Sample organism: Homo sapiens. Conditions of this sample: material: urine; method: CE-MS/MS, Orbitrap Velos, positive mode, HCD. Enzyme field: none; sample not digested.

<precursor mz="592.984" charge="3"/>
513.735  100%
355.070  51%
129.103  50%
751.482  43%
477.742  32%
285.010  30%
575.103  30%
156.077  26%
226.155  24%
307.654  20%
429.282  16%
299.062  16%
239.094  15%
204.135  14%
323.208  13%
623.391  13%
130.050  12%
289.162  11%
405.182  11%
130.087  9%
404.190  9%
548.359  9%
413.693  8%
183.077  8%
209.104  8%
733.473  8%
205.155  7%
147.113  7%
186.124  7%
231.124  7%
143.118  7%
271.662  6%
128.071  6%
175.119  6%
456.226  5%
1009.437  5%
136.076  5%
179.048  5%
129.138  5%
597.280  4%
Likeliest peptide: [Acetyl]-SAPDEGRRDPPKPKGK
Match confidence: 0.90
Modified residues: acetylation on the N-terminus
Formula: C75H125N25O25
Calculated mass: 1775.9278 Da
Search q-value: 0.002
Observed mass: 1775.930 Da
Ions assigned:
- y1, 147.11
- y2, 204.14
- y4, 429.28
- y7, 751.48
- b1, 130.05
- b8(2+), 456.23
- b9(2+), 513.74
- y1-H2O, 129.10
- y1-NH3, 130.09
- y2-H2O, 186.12
- b2-H2O, 183.08
- b9-NH3, 1009.44
- int PPK, 323.21
- int PPKPK, 548.36